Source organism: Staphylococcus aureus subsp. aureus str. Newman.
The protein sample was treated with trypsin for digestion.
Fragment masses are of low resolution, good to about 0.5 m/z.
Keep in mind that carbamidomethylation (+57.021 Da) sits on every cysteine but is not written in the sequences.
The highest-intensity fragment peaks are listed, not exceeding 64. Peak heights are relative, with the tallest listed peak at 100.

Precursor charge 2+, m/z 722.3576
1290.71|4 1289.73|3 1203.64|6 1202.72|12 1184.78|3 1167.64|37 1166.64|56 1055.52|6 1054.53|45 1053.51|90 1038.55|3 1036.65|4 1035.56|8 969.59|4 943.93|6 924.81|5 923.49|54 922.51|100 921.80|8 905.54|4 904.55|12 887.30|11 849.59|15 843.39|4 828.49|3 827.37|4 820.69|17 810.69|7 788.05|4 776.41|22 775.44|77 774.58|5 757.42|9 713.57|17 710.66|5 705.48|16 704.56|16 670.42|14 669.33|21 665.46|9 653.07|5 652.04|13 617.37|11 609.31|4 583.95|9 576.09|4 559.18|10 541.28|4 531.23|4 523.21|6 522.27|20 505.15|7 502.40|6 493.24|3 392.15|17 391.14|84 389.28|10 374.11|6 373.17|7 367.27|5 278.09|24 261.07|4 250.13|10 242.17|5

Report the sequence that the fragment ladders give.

Neutral precursor mass: 1442.701 Da, from m/z 722.3576 at charge 2+.

With water plus a proton (19.018) as the starting point, the y ladder from the C-terminus reads:
y ion 242.17: +223.15 = an unassigned stretch
y ion 389.28: +147.11 = F
y ion 502.40: +113.12 = L/I
y ion 617.37: +114.97 = D
y ion 775.44: +158.07 = maybe A + S, or G + T; order not shown
y ion 922.51: +147.07 = F
y ion 1053.51: +131.00 = M
y ion 1166.64: +113.13 = L/I
Final y -> MH+: 277.07 = maybe N + Y; order not shown

b series (read from the N-terminus; start 1.007, a proton):
b2 278.09: +277.08 = maybe N + Y; order not shown
b3 391.14: +113.05 = L/I
b4 522.27: +131.13 = M
b5 669.33: +147.06 = F
b7 827.37: +158.04 = maybe A + S, or G + T; order not shown
b9 1055.52: +228.15 = maybe D + L/I, or E + V, or M + P, or N + N; order not shown
b10 1202.72: +147.20 = F
b11 1289.73: +87.01 = S
MH+ minus water minus the last b ion: 135.97 = an unassigned stretch

So far the sequence reads [gap 277.08]LMF[gap 158.04]DLFS[gap 135.97], with masses in place of the unread parts. I and L are not distinguished.

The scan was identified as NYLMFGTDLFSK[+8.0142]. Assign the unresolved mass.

277.08 Da is NY, whose residues add up to 277.106.
158.04 Da is GT, whose residues add up to 158.069.
135.97 Da is K[+8.0142], whose residues add up to 136.109.
The peptide's calculated mass is 1442.700 Da.

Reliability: secure, 99%
Peaks accounted for: 242.17 y2, 250.13 a2, 261.07 b2-NH3, 278.09 b2, 373.17 b3-H2O, 389.28 y3, 391.14 b3, 392.15 b3 iso1, 502.40 y4, 505.15 b4-NH3, 522.27 b4, 523.21 b4 iso1, 583.95 y10^2+, 617.37 y5, 665.46 y11^2+, 669.33 b5, 713.57 prec-H2O^2+, 757.42 y7-H2O, 775.44 y7, 776.41 y7 iso1, 827.37 b7, 904.55 y8-H2O, 922.51 y8, 923.49 y8 iso1, 1035.56 y9-H2O, 1036.65 y9-H2O iso1, 1038.55 b9-NH3, 1053.51 y9, 1054.53 y9 iso1, 1055.52 b9, 1166.64 y10, 1167.64 y10 iso1, 1202.72 b10, 1203.64 b10 iso1, 1289.73 b11